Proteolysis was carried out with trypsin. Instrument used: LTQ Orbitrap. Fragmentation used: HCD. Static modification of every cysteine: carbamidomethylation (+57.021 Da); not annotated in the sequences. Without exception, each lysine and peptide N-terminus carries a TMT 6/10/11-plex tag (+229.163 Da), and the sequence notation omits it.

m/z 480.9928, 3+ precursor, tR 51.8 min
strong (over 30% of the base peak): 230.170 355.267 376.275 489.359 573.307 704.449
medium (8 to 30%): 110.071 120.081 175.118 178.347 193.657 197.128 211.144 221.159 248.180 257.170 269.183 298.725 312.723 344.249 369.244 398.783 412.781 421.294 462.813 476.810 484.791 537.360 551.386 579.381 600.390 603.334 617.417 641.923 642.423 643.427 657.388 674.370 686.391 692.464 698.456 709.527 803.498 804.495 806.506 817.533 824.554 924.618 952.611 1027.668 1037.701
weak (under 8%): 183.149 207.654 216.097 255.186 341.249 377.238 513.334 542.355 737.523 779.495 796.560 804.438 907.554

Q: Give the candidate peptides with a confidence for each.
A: R(me2)PLLSQLK, very likely, 90%

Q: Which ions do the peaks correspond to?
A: 207.654 b1++; 230.170 whole tag; 312.723 b3++; 376.275 y1; 412.781 b5++; 476.810 b6++; 489.359 y2; 600.390 y3-NH3; 617.417 y3; 704.449 y4; 709.527 a4; 737.523 b4; 796.560 a5; 817.533 y5; 824.554 b5; 924.618 a6; 952.611 b6; 1027.668 y7

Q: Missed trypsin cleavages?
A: No missed cleavages.

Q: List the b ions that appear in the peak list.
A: b1, b3, b4, b5 and b6.

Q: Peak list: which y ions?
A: y1, y2, y3, y4, y5 and y7.